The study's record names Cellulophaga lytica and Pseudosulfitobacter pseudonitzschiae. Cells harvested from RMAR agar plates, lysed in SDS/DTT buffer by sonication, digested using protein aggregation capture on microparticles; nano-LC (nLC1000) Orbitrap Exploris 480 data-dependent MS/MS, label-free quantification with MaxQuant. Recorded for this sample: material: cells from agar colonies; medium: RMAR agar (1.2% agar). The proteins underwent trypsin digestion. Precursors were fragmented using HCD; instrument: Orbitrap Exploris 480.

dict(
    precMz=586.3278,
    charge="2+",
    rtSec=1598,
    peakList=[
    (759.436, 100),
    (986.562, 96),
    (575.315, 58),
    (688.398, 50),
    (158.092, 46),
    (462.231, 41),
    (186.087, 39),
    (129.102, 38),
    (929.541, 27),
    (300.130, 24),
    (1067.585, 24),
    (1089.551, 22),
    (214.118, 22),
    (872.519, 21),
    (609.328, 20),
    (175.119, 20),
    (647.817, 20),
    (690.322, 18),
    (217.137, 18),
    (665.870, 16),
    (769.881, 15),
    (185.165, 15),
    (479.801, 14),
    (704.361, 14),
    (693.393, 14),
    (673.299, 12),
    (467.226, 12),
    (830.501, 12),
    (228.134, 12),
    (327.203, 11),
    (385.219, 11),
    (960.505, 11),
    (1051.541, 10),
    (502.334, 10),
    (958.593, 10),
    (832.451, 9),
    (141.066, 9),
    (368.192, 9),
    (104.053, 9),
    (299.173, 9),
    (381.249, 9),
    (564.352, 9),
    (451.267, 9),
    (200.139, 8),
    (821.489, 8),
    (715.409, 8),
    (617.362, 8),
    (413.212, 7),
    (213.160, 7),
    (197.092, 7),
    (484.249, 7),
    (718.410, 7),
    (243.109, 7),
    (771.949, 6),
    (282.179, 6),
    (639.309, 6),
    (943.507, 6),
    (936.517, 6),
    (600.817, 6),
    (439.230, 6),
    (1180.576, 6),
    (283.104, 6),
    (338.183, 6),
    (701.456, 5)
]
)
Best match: NAGGLAIIGTER
P(correct): 0.99
PTMs: none
Intensity explained: 55%
Cleavages seen: 8 of 11
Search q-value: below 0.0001
Order taken from the database: N1-A2, G9-E11
Assignments:
- y7, 759.44
- y10, 986.56
- y5, 575.32
- y6, 688.40
- a2, 158.09
- y4, 462.23
- b2, 186.09
- y9, 929.54
- b4, 300.13
- y8, 872.52
- y1, 175.12
- b8-NH3, 693.39
- b6-NH3, 467.23
- int(GGL), 228.13
- a5, 385.22
- int(AGGL), 299.17
- b5, 413.21
- b6, 484.25
- b3, 243.11
- b4-NH3, 283.10
Probable second peptide in the scan: KTMTNNIMINEDDKEILYR, charge 4, m/z 586.04; its peaks: y2 338.18, y3 451.27, y4 564.35, b6 690.32, y6 821.49, y7 936.52, y8 1051.54, y9 1180.58